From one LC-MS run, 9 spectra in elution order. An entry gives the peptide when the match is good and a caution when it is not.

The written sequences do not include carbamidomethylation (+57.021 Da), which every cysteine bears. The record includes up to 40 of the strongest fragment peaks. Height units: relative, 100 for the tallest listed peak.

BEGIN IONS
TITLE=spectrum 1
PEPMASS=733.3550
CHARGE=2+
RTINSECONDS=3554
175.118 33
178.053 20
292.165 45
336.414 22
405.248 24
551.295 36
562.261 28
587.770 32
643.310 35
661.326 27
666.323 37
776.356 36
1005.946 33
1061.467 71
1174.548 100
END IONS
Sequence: YKIEEHDYNVR (98%)
Modifications: none
Elemental formula: C65H96N18O21
Precursor error: -2.9 ppm
Share of listed intensity explained: 71%
What each peak is:
175.118: y1
292.165: b2
405.248: b3
551.295: y4
587.770: y9++
643.310: y10-NH3++
666.323: y5
1061.467: y8
1174.548: y9

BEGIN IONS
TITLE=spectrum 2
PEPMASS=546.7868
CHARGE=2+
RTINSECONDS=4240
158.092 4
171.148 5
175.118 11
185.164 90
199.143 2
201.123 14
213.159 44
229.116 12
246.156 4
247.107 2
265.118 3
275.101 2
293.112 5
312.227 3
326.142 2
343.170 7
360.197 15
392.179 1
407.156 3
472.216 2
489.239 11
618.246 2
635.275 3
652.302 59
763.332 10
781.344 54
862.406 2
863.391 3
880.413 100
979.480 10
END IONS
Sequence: LVVEFENSR (95%)
Modifications: none
Elemental formula: C48H77N13O16
Precursor error: -1.9 ppm
Share of listed intensity explained: 88%
What each peak is:
158.092: y1-NH3
171.148: VV-CO internal
175.118: y1
185.164: a2
199.143: VV internal
201.123: VE-CO internal
213.159: b2
229.116: VE internal
312.227: b3
635.275: y5-NH3
652.302: y5
763.332: y6-H2O
781.344: y6
862.406: y7-H2O
863.391: y7-NH3
880.413: y7
979.480: y8

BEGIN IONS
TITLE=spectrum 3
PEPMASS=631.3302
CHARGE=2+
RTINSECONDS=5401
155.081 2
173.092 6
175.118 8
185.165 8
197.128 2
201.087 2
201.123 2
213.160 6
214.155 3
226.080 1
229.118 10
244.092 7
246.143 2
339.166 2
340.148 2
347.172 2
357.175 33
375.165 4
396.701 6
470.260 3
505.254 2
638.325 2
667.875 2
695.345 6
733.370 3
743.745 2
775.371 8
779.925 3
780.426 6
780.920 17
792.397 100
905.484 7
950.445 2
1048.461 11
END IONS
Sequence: no reliable match

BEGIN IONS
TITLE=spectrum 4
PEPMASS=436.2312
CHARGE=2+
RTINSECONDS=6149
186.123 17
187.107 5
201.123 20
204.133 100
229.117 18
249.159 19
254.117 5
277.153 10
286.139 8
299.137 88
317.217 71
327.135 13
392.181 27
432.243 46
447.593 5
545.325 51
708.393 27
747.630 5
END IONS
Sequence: YYLDLGK (90%)
Modifications: none
Elemental formula: C42H62N8O12
Precursor error: -1.0 ppm
Share of listed intensity explained: 97%
What each peak is:
186.123: y2-H2O
187.107: y2-NH3
201.123: LD-CO internal
204.133: y2
229.117: LD internal
249.159: YL-CO internal
277.153: YL internal
286.139: DLG internal
299.137: a2
317.217: y3
327.135: b2
392.181: YLD internal
432.243: y4
545.325: y5
708.393: y6

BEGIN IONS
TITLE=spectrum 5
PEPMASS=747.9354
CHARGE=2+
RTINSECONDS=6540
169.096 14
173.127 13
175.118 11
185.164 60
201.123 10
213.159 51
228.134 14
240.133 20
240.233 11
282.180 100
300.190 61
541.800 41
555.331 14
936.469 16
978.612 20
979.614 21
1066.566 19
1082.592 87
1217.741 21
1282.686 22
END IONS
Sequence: no confident match

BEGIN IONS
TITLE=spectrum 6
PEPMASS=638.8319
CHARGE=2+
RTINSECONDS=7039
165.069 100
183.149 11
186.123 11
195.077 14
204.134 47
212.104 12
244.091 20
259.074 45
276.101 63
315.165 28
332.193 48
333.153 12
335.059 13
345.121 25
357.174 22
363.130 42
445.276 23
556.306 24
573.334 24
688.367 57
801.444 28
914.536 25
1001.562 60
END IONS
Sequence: M(ox)QSLIDQLQGK (99%)
Modifications: oxidation on M1
Elemental formula: C53H93N15O19S
Precursor error: -0.0 ppm
Share of listed intensity explained: 80%
What each peak is:
186.123: y2-H2O
204.134: y2
212.104: b2-CH4SO
244.091: DQ internal
259.074: b2-NH3
276.101: b2
315.165: y3-NH3
332.193: y3
345.121: b3-H2O
357.174: IDQ internal
363.130: b3
445.276: y4
556.306: y5-NH3
573.334: y5
688.367: y6
801.444: y7
914.536: y8
1001.562: y9

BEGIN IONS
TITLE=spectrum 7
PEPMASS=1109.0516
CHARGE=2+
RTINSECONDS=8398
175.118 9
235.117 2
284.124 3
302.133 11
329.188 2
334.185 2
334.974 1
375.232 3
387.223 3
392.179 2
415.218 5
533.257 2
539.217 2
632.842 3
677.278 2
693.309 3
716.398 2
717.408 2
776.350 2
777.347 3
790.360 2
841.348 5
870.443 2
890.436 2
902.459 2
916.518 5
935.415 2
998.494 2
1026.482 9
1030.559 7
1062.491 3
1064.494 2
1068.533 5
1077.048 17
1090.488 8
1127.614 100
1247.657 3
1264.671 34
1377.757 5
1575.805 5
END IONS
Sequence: VSDLYDM(ox)IHPNSLNNLTVR (99%)
Modifications: oxidation on M7
Elemental formula: C95H153N27O32S
Precursor error: -0.4 ppm
Share of listed intensity explained: 84%
What each peak is:
175.118: y1
235.117: HP internal
284.124: b3-H2O
302.133: b3
375.232: y3
387.223: a4
392.179: DLY internal
415.218: b4
539.217: LYDM(ox) internal
632.842: y11++
693.309: b6
716.398: y6
916.518: y8
935.415: b8-H2O
1026.482: b9-CH4SO
1030.559: y9
1062.491: a9
1077.048: prec-CH4SO++
1090.488: b9
1127.614: y10
1264.671: y11
1377.757: y12

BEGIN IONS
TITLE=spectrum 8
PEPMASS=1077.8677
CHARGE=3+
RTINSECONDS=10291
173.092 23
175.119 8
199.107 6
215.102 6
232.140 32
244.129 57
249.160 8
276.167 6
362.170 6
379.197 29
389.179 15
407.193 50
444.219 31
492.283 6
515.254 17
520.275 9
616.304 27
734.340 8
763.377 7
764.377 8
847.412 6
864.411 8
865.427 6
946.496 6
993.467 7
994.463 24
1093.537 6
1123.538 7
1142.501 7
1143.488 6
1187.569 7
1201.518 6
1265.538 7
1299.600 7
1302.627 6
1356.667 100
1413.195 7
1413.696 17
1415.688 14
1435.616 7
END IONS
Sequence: TAAYIPIQEMSINRVENPEEVLQSNETR (90%)
Modifications: none
Elemental formula: C137H223N39O49S
Precursor error: -2.0 ppm
Share of listed intensity explained: 58%
What each peak is:
173.092: b2
175.119: y1
244.129: b3
276.167: y2
379.197: a4
389.179: b4-H2O
407.193: b4
492.283: a5
520.275: b5
734.340: y6
946.496: y8
1187.569: y20++
1356.667: y23++
1413.195: y24++
1413.696: y24++ M+1
1415.688: y12

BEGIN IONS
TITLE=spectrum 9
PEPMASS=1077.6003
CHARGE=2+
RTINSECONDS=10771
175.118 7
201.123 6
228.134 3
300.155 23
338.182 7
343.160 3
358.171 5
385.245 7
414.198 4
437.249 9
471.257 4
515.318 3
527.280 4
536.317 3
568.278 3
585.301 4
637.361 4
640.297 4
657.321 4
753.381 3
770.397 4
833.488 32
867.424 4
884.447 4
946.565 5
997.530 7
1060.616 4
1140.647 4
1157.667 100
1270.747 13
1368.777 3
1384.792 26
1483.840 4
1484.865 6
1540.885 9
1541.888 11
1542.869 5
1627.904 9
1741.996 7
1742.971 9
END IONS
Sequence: unknown

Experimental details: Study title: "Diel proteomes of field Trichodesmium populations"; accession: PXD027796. enzyme=trypsin. Instrument | Q Exactive HF.